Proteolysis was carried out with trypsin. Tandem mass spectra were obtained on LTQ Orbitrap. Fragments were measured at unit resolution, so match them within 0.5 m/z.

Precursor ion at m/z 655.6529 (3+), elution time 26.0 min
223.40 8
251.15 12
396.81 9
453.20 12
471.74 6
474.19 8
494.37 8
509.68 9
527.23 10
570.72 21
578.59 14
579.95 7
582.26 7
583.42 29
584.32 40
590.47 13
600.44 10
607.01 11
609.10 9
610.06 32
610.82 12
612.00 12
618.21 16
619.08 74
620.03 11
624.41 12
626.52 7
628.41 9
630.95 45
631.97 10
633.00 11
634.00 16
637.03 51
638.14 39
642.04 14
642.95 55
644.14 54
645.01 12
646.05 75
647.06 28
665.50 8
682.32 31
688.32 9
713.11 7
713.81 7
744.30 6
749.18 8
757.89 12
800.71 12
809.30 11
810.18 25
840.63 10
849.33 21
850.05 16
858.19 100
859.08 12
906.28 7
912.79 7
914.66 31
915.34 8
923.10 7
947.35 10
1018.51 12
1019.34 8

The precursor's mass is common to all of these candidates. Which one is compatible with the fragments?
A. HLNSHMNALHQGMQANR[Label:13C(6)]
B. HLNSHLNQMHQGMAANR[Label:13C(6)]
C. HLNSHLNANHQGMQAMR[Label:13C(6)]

Option: A; peptide: HLNSHMNALHQGMQANR[Label:13C(6)].

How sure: very strong, 99%
Labelled peaks: 858.19 -> y15²⁺; 610.06 -> y16³⁺; 914.66 -> y16²⁺; 682.32 -> y6; 810.18 -> y7; 578.59 -> b10²⁺; 251.15 -> b2; 800.71 -> b14²⁺ or y14²⁺; 1018.51 -> b9; 453.20 -> b8²⁺; 947.35 -> y8; 509.68 -> b9²⁺; 1019.34 -> b9 iso1; 474.19 -> y8²⁺; 494.37 -> y4